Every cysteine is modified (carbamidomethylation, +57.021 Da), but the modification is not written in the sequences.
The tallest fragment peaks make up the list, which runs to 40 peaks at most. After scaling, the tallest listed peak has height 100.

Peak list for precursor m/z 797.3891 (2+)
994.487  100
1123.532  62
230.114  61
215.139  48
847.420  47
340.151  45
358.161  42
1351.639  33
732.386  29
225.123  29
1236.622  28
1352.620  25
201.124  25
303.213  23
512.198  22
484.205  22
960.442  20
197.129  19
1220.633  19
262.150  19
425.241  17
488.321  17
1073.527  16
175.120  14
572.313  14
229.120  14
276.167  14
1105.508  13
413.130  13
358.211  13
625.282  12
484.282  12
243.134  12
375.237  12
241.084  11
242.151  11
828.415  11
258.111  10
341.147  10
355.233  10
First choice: ELDLEFDEDIISR, probability 99%
Modified residues: none
Chemical formula: C69H108N16O27
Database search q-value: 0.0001
Observed mass: 1592.764 Da
Fragment assignments: y1 175.12, y2 262.15, y3 375.24, y4 488.32, y6 732.39, y7 847.42, y8 994.49, y9 1123.53, y10 1236.62, y11 1351.64, b2 243.13, b3 358.16, y3-NH3 358.21, y9-H2O 1105.51, b2-H2O 225.12, b3-H2O 340.15, a2 215.14, int(IS) 201.12, int(LD) 229.12
Looks chimeric with: DKDQEVLLQTFLDDASPGDKR, 3+, precursor 797.40. Ions: y2 303.21, y5 572.31, b7 828.42, y9 960.44, y10 1073.53

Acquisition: The protease used was trypsin. How were the ions fragmented? By HCD.